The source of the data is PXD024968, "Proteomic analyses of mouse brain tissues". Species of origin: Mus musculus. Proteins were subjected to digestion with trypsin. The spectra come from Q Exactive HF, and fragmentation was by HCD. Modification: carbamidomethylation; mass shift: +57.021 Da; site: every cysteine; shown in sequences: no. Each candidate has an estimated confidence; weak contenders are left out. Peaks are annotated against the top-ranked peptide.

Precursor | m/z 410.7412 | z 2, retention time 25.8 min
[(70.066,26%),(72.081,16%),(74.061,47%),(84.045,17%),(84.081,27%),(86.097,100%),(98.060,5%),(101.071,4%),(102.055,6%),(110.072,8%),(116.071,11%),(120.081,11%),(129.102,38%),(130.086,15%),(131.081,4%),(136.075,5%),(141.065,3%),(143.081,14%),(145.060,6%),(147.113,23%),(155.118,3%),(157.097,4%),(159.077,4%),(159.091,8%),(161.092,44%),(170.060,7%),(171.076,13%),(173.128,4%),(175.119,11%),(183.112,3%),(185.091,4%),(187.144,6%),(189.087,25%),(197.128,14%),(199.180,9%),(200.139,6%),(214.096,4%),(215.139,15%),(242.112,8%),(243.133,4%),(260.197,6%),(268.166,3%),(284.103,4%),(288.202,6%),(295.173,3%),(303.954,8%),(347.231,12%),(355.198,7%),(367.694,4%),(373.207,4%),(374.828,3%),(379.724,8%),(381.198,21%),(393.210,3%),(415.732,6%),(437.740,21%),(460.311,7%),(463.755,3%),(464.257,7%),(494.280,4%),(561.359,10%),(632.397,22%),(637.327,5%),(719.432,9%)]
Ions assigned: 147.113 = y(1) | 260.197 = y(2) | 347.231 = y(3) | 460.311 = y(4) | 561.359 = y(5) | 632.397 = y(6) | 719.432 = y(7) | 189.087 = b(2) | 129.102 = y(1)-H2O | 130.086 = y(1)-NH3 | 171.076 = b(2)-H2O | 242.112 = b(3)-H2O | 74.061 = a(1) | 161.092 = a(2) | 131.081 = internal SA-CO | 141.065 = internal SA-H2O | 159.077 = internal SA | 187.144 = internal TL-CO | 197.128 = internal TL-H2O | 215.139 = internal TL | 373.207 = internal SATL | 84.081 = K-NH3 immonium | 86.097 = L/I immonium
Best match: TSATLSIK
How sure: 0.50
Other contenders: TSATLSLK (0.50)
Observed mass: 819.468 Da